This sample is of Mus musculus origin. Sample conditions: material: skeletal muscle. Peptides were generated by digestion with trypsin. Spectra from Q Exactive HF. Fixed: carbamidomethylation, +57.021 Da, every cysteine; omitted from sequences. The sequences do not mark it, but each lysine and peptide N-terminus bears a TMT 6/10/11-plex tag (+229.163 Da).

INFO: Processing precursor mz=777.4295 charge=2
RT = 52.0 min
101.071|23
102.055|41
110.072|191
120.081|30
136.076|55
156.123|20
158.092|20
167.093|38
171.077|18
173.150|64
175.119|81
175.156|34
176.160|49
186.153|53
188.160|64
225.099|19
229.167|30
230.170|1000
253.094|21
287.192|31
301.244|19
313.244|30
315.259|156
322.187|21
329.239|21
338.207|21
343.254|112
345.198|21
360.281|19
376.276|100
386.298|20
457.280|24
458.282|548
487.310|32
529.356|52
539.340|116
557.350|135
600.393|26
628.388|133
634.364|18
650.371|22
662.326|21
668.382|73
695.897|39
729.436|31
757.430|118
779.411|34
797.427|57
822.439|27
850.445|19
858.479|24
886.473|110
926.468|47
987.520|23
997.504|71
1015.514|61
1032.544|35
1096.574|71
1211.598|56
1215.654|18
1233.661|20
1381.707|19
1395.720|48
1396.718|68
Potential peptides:
- IDVAEEEKY (confidence 99%)
Theoretical neutral mass: 1552.8390 Da
Precursor error: +3.5 ppm
Intensity explained: 69%
Backbone bonds with an ion: 7 of 8
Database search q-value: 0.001
Species: Mus musculus
Observed mass: 1552.844 Da
Cleavage: one end was not made by the enzyme
Fragment annotation: E immonium = 102.055 | Y immonium = 136.076 | tag ion = 230.170 | a1 = 315.259 | b1 = 343.254 | b2 = 458.282 | internal-EK = 487.310 | a3 = 529.356 | y2 = 539.340 | b3 = 557.350 | a4 = 600.393 | b4 = 628.388 | y3-H2O = 650.371 | y3 = 668.382 | a5 = 729.436 | b5 = 757.430 | y4-H2O = 779.411 | y4 = 797.427 | a6 = 858.479 | b6 = 886.473 | y5 = 926.468 | a7 = 987.520 | y6 = 997.504 | b7 = 1015.514 | y7 = 1096.574 | y8 = 1211.598